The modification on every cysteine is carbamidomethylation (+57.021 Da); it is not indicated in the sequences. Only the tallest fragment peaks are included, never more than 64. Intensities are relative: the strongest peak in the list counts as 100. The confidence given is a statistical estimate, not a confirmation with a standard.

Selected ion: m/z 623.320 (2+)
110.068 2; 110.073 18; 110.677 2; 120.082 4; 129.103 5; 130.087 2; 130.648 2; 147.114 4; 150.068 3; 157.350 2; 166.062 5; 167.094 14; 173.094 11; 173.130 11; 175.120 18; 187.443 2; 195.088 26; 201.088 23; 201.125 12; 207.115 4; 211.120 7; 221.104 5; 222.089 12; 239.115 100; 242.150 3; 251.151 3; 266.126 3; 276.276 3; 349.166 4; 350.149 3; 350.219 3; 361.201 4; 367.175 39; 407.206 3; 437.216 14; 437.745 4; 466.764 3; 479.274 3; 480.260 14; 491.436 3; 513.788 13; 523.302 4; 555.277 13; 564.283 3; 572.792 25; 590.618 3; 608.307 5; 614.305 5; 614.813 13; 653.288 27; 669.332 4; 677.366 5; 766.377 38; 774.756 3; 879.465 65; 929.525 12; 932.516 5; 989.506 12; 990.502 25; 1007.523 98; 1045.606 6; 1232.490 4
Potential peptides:
* THQLLSEFDR (high, 99%)
Modifications: none
Species: Homo sapiens
Fragment ions: 175.120 y1 | 437.216 y3 | 653.288 y5 | 766.377 y6 | 879.465 y7 | 1007.523 y8 | 572.792 y9++ | 239.115 b2 | 367.175 b3 | 480.260 b4 | 989.506 y8-H2O | 990.502 y8-NH3 | 564.283 y9-NH3++ | 221.104 b2-H2O | 349.166 b3-H2O | 350.149 b3-NH3 | 211.120 a2 | 614.305 precursor-H2O++ | 614.813 precursor-NH3++ | 173.130 internal LS-CO | 201.125 internal LS | 242.150 internal QL | 266.126 internal HQ | 110.073 immonium H | 120.082 immonium F

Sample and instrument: The material is from Homo sapiens. How were the ions fragmented? By HCD.